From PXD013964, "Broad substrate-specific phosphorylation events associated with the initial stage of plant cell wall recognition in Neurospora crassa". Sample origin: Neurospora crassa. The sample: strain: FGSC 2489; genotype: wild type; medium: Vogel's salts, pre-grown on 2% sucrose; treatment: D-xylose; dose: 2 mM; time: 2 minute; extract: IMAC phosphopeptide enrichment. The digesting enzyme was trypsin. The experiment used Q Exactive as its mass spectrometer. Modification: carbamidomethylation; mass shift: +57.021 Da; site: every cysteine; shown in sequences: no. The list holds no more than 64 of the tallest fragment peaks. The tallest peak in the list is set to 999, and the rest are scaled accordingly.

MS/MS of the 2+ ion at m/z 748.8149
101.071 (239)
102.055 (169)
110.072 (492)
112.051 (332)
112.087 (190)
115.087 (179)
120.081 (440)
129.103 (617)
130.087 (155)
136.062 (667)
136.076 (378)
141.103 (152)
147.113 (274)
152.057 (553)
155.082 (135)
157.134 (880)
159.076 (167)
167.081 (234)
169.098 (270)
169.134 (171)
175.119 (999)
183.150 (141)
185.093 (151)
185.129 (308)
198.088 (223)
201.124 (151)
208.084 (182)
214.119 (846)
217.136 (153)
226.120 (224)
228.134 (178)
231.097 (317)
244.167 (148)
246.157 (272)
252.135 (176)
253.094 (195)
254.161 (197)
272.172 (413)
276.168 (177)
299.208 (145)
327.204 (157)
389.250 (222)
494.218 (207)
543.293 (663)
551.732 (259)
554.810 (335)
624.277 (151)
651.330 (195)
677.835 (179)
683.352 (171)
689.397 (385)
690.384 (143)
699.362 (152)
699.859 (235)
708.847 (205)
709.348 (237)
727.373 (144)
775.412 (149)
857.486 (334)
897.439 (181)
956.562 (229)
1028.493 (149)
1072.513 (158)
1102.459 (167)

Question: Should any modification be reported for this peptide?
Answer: Yes: phosphorylation on S3, oxidation on M4 and phosphorylation on S6.

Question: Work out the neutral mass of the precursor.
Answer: By the relation M = (m/z − 1.00728) × 2, M is 1495.615 Da.

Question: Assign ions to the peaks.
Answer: y1 = 175.119; y2 = 276.168; y3 = 389.250; y6 = 689.397; y8-H3PO4 = 857.486; y9-H3PO4 = 956.562; b3-H3PO4 = 198.088; a2 = 101.071; imm(R-NH3) = 112.087

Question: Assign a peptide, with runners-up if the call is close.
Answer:
1) AGS(+79.97)M(+15.99)VS(+79.97)VNSVLTR (99%)

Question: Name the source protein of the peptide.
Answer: Myb-like domain-containing protein (NCU01991, Q7SFP0), residues 107 to 119.